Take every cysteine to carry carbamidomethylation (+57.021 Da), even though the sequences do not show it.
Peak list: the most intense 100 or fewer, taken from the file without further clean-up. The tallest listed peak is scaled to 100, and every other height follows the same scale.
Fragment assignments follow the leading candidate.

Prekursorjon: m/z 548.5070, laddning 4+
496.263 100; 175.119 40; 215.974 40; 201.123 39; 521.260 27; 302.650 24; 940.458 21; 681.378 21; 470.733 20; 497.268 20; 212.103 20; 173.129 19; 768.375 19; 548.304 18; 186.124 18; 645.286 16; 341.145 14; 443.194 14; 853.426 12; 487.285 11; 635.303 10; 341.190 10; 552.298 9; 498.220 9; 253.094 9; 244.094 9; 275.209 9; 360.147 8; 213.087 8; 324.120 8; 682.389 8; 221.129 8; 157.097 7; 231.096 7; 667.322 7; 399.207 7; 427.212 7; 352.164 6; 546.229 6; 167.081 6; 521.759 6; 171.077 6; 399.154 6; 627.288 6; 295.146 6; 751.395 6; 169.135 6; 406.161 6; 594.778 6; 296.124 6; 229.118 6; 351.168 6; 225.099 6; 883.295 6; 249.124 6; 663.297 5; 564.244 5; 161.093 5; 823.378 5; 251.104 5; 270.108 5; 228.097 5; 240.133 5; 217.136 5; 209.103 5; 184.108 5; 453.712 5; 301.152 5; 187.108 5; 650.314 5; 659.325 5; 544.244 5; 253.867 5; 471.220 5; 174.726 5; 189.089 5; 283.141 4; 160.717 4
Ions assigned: 157.097 -> b2 | 175.119 -> y1 | 184.108 -> PN-28 internal | 186.124 -> GK internal | 212.103 -> PN internal | 213.087 -> TE-18 internal | 221.129 -> FT-28 internal | 225.099 -> SH internal | 231.096 -> TE internal | 240.133 -> b3-18 | 244.094 -> NE internal | 249.124 -> FT internal | 295.146 -> y2-17 | 301.152 -> DGK internal | 341.145 -> PNE internal | 341.190 -> y6^2+ | 399.207 -> y3 | 406.161 -> EEF internal | 427.212 -> y8^2+ | 470.733 -> y9^2+ | 496.263 -> y4 | 497.268 -> y4 M+1 | 498.220 -> b5-18 | 521.260 -> y10^2+ | 521.759 -> y10^2+ M+1 | 544.244 -> precursor-17^4+ | 635.303 -> a6 | 645.286 -> y17^3+ | 650.314 -> y12-18^2+ | 663.297 -> b6 | 681.378 -> y6 | 853.426 -> y8 | 940.458 -> y9
Peptide candidates:
#1 VGTEEFPNEFTSGDGKPSHR - 0.99
Mods: none
Mass error: +0.5 ppm
Intensity explained: 54%
Cleavages seen: 10 of 19
Protein match: Beta-ureidopropionase (EmuJ_000482700, A0A068XZC7)
Residues: 284-303
Protein's organism: Echinococcus multilocularis

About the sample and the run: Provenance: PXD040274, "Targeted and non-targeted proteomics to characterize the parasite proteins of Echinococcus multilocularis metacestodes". The material is from Echinococcus multilocularis. The study characterises the proteome of in vitro grown Echinococcus multilocularis metacestodes, comparing vesicle tissue, vesicle fluid and conditioned culture medium, plus vesicle fluid from infected mice, and uses targeted proteomics to follow uptake of HA-tagged antigen B subunits. Recorded for this sample: material: metacestode vesicle tissue; method: nanoLC C18, Q Exactive, data-dependent label-free. Proteins were subjected to digestion with trypsin. Fragmentation | HCD.